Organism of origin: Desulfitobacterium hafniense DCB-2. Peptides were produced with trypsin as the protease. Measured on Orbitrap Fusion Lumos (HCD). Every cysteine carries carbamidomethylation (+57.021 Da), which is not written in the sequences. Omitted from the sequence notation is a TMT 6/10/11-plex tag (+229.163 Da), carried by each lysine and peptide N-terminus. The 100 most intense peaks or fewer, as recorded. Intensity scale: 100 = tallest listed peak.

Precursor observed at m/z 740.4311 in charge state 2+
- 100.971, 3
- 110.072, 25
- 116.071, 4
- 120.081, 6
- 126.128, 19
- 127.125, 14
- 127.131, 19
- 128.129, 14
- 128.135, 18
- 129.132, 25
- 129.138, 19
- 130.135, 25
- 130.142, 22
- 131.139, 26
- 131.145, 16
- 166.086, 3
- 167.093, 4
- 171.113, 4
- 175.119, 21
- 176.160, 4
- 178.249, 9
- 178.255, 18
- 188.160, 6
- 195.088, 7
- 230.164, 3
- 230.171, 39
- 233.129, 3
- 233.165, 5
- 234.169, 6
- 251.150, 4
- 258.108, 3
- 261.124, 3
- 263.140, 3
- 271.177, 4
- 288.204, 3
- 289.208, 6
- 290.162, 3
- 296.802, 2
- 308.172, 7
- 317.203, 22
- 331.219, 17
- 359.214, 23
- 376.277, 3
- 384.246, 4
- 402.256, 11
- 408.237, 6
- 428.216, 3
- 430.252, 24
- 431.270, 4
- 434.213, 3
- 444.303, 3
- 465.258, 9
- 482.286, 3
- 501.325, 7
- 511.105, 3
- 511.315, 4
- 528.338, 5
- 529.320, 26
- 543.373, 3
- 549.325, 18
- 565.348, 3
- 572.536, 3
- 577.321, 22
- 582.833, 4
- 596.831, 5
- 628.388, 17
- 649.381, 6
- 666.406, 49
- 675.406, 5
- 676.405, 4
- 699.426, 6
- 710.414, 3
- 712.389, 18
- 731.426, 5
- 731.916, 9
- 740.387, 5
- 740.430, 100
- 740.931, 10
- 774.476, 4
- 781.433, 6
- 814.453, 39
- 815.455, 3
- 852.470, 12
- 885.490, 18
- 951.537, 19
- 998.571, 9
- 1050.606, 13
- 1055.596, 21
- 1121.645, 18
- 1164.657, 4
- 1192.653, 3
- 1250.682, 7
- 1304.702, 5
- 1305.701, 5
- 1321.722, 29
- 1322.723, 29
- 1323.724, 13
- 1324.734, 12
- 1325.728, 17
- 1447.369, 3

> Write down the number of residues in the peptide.
12 residues in total.

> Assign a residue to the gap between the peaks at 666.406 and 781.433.
The residue matching the gap of 115.027 is aspartate (D), residue mass 115.027.

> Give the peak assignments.
110.072: imm(H); 126.128: reporter ion; 127.125: reporter ion; 127.131: reporter ion; 128.129: reporter ion; 128.135: reporter ion; 129.132: reporter ion; 129.138: reporter ion; 130.135: reporter ion; 130.142: reporter ion; 131.139: reporter ion; 131.145: reporter ion; 167.093: internal-GH-CO; 171.113: internal-AV; 175.119: y1; 195.088: internal-GH; 230.171: intact tag; 251.150: internal-HL; 258.108: internal-ADA; 271.177: y2-NH3; 288.204: y2; 308.172: internal-LGH; 331.219: a1; 359.214: b1; 402.256: a2; 408.237: y3-NH3; 430.252: b2; 465.258: y4-NH3; 482.286: y4; 501.325: a3; 529.320: b3; 596.831: b10++; 628.388: b4; 649.381: y6-NH3; 666.406: y6; 699.426: b5; 731.426: precursor-H2O++; 731.916: precursor-NH3++; 740.430: precursor++; 740.931: precursor++ iso1; 781.433: y7; 814.453: b6; 815.455: b6 iso1; 852.470: y8; 885.490: b7; 951.537: y9; 998.571: b8; 1050.606: y10; 1055.596: b9; 1121.645: y11; 1164.657: a10; 1192.653: b10

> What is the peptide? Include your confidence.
{"EAVVADALGHLR": "high"}